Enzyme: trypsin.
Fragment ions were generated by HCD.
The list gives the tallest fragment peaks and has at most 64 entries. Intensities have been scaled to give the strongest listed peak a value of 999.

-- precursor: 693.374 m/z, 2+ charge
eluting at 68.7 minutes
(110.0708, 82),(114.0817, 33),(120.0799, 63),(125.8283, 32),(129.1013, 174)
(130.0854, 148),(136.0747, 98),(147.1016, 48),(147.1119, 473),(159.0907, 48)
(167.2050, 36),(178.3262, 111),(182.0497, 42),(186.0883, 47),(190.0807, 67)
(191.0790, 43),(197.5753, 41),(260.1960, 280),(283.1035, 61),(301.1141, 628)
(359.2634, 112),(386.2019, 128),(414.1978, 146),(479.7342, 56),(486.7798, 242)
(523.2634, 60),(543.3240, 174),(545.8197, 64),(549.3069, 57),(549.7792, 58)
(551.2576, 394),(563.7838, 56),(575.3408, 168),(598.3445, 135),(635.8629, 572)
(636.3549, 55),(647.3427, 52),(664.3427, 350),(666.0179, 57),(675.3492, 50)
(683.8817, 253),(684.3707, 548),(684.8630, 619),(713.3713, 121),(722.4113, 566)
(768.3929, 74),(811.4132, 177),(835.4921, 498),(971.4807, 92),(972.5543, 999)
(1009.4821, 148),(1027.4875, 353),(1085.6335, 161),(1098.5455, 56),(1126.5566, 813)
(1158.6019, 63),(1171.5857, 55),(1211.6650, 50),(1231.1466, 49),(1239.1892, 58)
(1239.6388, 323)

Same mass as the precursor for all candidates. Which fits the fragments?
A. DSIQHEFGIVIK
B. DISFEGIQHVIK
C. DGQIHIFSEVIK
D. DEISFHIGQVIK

C

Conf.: 0.99
Explained peaks:
110.0708: immonium H
120.0799: immonium F
129.1013: y1-H2O
130.0854: y1-NH3
147.1119: y1
186.0883: int. GQ
260.1960: y2
283.1035: b3-H2O
301.1141: b3
359.2634: y3
386.2019: a4
414.1978: b4
486.7798: y8++
523.2634: a5
543.3240: y9++
551.2576: b5
563.7838: b10++
575.3408: y5
598.3445: y10-H2O++
635.8629: y11++
664.3427: b6
684.3707: precursor-H2O++
684.8630: precursor-NH3++
722.4113: y6
811.4132: b7
835.4921: y7
972.5543: y8
1009.4821: b9-H2O
1027.4875: b9
1085.6335: y9
1126.5566: b10
1239.6388: b11